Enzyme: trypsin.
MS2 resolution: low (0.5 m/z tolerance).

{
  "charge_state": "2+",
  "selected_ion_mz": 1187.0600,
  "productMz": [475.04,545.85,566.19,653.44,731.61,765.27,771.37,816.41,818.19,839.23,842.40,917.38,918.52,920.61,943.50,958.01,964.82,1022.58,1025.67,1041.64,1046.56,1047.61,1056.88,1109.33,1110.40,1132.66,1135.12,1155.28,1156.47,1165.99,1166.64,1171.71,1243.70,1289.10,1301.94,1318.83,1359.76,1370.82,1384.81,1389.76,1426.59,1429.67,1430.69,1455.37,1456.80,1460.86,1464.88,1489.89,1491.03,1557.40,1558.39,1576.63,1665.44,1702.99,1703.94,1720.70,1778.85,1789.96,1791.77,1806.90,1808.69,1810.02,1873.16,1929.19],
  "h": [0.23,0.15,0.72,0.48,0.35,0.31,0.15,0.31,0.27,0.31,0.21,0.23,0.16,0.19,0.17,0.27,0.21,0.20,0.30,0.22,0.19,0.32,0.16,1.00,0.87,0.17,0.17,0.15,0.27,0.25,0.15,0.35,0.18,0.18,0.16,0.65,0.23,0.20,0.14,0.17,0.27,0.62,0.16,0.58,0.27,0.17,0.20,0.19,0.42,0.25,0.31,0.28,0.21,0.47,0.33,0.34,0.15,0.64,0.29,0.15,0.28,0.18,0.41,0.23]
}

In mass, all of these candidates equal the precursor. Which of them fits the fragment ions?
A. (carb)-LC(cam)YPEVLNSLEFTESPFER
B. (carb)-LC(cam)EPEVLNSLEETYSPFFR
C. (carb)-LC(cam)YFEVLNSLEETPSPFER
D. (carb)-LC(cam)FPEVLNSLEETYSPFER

Answer: B
Matched b and y ions stand at 3 for A, 13 for B, 2 for C and 2 for D.

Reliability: probable, 90%
Fragment matches: 566.19 -> y4+ | 653.44 -> y5+ | 771.37 -> b6+ | 816.41 -> y6+ | 917.38 -> y7+ | 918.52 -> y7+ 13C | 964.82 -> y16++ | 1046.56 -> y8+ | 1109.33 -> y18++ | 1456.80 -> b12+ | 1489.89 -> y12+ | 1720.70 -> b14+